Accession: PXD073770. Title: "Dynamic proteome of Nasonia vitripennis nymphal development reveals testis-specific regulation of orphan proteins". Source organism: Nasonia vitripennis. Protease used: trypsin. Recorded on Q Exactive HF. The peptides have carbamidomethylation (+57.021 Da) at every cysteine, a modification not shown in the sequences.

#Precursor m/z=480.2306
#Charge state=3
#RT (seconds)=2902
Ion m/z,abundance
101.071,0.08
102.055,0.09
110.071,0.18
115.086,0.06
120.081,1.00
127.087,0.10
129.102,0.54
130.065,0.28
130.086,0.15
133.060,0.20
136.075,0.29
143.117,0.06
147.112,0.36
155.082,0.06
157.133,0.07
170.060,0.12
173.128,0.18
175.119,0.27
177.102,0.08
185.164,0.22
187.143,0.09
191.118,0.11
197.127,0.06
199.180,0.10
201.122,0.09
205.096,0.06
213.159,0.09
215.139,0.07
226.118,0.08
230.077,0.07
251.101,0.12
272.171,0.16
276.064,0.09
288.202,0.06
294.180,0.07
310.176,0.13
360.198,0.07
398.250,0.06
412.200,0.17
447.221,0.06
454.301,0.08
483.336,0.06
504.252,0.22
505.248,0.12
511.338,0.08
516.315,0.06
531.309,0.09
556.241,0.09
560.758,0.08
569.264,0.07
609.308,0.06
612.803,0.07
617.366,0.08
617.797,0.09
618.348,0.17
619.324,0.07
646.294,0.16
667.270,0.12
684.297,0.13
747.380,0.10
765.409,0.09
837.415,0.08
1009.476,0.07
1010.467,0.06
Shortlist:
1. FGPQDEFSMKPR - 99%
Modified residues: none; Calculated mass: 1437.6711 Da; Error: -0.8 ppm; Share of listed intensity explained: 32%; Backbone bonds with an ion: 8 of 11; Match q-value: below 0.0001; Measured neutral mass: 1437.670 Da; Stretches of unproven order: F1-G2, D5-E6, M9-K10
Fragment assignments:
mz,ion
101.07,imm Q
102.06,imm E
120.08,imm F
175.12,y(1)
177.10,a(2)
205.10,b(2)
272.17,y(2)
412.20,b(4)-18
505.25,y(8)^2+
531.31,y(4)
560.76,y(9)-17^2+
569.26,y(9)^2+
617.80,y(10)^2+
618.35,y(5)
765.41,y(6)
1009.48,y(8)